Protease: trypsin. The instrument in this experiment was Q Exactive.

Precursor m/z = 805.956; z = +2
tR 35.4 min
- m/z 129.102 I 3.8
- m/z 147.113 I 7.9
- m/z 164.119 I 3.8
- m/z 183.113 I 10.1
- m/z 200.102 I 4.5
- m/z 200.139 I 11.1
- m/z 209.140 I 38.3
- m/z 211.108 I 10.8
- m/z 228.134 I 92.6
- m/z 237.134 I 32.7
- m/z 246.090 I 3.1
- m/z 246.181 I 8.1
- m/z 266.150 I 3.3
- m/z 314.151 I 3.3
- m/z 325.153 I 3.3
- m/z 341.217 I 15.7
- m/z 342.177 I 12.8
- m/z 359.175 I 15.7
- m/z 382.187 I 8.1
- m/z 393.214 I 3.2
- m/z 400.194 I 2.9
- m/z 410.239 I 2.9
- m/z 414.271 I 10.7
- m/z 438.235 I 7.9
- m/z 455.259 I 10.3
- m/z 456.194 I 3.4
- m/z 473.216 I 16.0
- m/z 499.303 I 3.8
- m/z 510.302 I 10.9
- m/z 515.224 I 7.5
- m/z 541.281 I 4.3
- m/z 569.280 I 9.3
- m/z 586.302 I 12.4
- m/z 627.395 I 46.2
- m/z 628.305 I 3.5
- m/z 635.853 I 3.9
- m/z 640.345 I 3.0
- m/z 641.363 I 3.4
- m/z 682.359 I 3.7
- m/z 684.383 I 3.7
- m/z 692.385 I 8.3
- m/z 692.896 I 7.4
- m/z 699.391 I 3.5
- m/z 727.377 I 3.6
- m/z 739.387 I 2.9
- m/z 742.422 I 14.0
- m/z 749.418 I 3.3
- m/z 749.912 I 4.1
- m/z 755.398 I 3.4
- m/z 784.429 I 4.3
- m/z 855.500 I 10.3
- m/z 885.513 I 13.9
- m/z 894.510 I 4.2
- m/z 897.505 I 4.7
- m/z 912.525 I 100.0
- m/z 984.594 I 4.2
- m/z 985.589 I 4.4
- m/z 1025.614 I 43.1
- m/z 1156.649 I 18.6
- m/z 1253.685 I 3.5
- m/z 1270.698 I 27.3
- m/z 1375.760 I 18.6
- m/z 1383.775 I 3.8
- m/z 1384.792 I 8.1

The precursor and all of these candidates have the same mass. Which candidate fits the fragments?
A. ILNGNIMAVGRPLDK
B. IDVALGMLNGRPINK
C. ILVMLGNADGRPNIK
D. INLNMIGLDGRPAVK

Option D. Per candidate, the matched b and y ions number 6 for A, 3 for B, 3 for C and 19 for D.

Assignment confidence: 99%
What each peak is:
mz,ion
129.102,y(1)-H2O+
147.113,y(1)+
200.139,a(2)+
211.108,b(2)-NH3+
228.134,b(2)+
246.090,NM internal
246.181,y(2)+
341.217,b(3)+
342.177,NLN internal
359.175,LNM internal
414.271,y(4)+
438.235,b(4)-NH3+
455.259,b(4)+
473.216,NLNM internal
569.280,b(5)-NH3+
586.302,b(5)+
627.395,y(6)+
635.853,y(12)++
682.359,b(6)-NH3+
692.385,y(13)++
699.391,b(6)+
739.387,b(7)-NH3+
742.422,y(7)+
749.418,y(14)++
855.500,y(8)+
894.510,y(9)-H2O+
912.525,y(9)+
1025.614,y(10)+
1156.649,y(11)+
1270.698,y(12)+
1383.775,y(13)+